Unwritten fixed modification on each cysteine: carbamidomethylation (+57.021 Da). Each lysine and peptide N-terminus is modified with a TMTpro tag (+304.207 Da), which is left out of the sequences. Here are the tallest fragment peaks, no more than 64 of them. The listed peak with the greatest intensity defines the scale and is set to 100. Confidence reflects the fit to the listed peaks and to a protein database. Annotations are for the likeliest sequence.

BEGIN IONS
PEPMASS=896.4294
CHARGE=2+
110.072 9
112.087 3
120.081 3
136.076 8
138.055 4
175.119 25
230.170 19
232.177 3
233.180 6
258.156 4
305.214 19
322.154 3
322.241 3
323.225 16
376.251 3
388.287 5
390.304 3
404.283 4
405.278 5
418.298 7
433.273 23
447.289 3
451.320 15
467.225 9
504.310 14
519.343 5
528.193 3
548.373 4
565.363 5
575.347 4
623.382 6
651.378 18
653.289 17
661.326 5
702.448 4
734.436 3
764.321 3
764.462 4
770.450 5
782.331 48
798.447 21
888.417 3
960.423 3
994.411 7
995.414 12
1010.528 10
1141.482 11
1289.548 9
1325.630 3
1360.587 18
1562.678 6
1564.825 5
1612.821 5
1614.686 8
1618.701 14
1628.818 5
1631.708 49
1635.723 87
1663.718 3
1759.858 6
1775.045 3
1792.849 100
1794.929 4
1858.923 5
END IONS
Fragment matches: 175.119 is y1+ +R, 467.225 is y3+ +YQ[+0.9840], 653.289 is y5+ +GE, 782.331 is y6+ +E, 994.411 is y8+ +PD, 1141.482 is y9+ +F, 433.273 is b1+ +Q, 504.310 is b2+ +A, 651.378 is b3+ +F, 798.447 is b4+ +F, 1010.528 is b6+ +PD, 1325.630 is b9+ +EGE, 764.321 is y6-H2O+, 405.278 is a1+, 623.382 is a3+, 770.450 is a4+, 528.193 is internal PDEGE, 112.087 is immonium R-NH3, 120.081 is immonium F, 136.076 is immonium Y, 305.214 is whole tag
Suggested sequence: QAFFPDEGEYQ[+0.9840]R
Probability correct: 0.98
Also possible: -
Modifications: deamidation on Q11; Molecular formula: C75[13C]7H115N17[15N]2O26; Precursor mass error: +0.3 ppm; Bond coverage: 8 of 11; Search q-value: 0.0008; Protein's organism: Python bivittatus; Neutral mass: 1790.844 Da; Order taken from the database: P5-D6, G8-E9, Y10-Q11

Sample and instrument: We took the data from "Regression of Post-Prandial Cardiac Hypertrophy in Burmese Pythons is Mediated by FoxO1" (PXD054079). The sample comes from Python bivittatus. The study asks how post-prandial cardiac hypertrophy in Burmese pythons regresses during fasting after a meal. Python ventricular tissue from several feeding timepoints (2 pythons per timepoint, 2 preparations per ventricle) was profiled by TMT-based proteomics alongside transcriptomics, and FoxO1 function was tested in cultured cardiomyocytes treated with post-fed python plasma. Digested with trypsin. The data come from Q Exactive HF-X. These are deconvoluted peaks, so an ion of higher charge, the precursor included, can appear at its 1+ m/z.